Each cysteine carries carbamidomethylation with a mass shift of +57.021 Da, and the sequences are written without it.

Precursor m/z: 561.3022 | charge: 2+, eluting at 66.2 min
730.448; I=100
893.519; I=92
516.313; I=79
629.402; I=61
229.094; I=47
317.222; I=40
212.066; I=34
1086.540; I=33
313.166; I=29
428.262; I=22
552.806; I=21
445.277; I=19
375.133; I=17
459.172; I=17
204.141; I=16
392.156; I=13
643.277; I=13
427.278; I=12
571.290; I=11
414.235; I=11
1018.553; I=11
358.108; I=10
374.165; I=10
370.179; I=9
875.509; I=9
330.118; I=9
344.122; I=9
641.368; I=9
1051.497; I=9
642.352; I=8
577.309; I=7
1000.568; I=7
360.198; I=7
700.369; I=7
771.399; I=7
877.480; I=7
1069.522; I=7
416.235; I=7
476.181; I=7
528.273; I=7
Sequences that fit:
1. NNYTLAQLGK, 0.99
Mods: none; Calculated mass: 1120.5877 Da; Source protein: Complex I assembly factor ACAD9, mitochondrial (acad9.S, Q6DDF2); Taxon: Xenopus laevis; Order not fixed by the main ion series: L8-K10
Peak labels: y7 at 730.448 | y8 at 893.519 | y5 at 516.313 | y6 at 629.402 | b2 at 229.094 | y3 at 317.222 | b2-NH3 at 212.066 | y4 at 445.277 | b3-NH3 at 375.133 | b3 at 392.156 | TLAQ internal at 414.235 | y8-H2O at 875.509 | b4-NH3 at 476.181

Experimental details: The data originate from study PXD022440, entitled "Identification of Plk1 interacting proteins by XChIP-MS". Material from Xenopus laevis was analysed. The study asks which chromatin-bound and nuclear proteins interact with Polo-like kinase 1 during unperturbed DNA replication in Xenopus egg extracts. Sperm nuclei replicated in extract for 15 or 60 minutes were cross-linked, their chromatin was sheared, and it was immunoprecipitated with anti-Plk1 or pre-immune control serum before shotgun proteomics. Sample details: material: chromatin immunoprecipitate from sperm nuclei replicated in egg extract; extract: formaldehyde cross-linked chromatin immunoprecipitation, in-gel tryptic digest. Digestion: trypsin. Acquisition was done on TripleTOF 4600.